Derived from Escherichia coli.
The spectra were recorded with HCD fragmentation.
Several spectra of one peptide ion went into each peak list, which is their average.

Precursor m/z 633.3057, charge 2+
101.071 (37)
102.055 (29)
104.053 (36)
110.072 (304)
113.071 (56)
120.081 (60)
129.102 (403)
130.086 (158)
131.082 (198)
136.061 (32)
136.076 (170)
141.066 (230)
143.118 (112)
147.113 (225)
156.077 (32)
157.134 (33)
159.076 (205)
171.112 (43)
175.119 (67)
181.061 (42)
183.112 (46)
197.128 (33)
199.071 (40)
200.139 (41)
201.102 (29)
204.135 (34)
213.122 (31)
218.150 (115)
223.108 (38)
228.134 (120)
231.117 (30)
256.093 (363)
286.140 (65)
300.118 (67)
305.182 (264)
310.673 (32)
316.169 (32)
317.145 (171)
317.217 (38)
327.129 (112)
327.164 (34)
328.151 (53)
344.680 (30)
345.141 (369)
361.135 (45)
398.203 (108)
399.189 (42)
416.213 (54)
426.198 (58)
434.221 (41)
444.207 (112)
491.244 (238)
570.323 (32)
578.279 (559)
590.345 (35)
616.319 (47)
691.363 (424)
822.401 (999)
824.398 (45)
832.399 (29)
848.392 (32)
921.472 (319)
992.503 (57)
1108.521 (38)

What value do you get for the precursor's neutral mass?
1264.597 Da, found by subtracting 1.00728 from the m/z and multiplying the difference by 2.

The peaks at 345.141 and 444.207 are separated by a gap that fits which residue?
The difference is 99.066, which corresponds to valine (V), residue mass 99.068.

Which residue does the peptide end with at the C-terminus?
The residue is lysine (K).

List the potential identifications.
GTDAVMLSGESAK (near certain)

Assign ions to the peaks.
| m/z | ion |
|---|---|
| 147.113 | y1 |
| 218.150 | y2 |
| 305.182 | y3 |
| 434.221 | y4 |
| 491.244 | y5 |
| 578.279 | y6 |
| 691.363 | y7 |
| 822.401 | y8 |
| 921.472 | y9 |
| 992.503 | y10 |
| 159.076 | b2 |
| 345.141 | b4 |
| 444.207 | b5 |
| 129.102 | y1-H2O |
| 130.086 | y1-NH3 |
| 200.139 | y2-H2O |
| 416.213 | y4-H2O |
| 141.066 | b2-H2O |
| 256.093 | b3-H2O |
| 327.129 | b4-H2O |
| 426.198 | b5-H2O |
| 131.082 | a2 |
| 317.145 | a4 |
| 143.118 | AV-CO internal |
| 171.112 | AV internal |
| 231.117 | VM internal |
| 286.140 | DAV internal |
| 361.135 | SGES internal |
| 102.055 | immonium E |
| 104.053 | immonium M |

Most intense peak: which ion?
The ion observed at m/z 822.401 is y8. It represents the last 8 residues (MLSGESAK), charge 1+.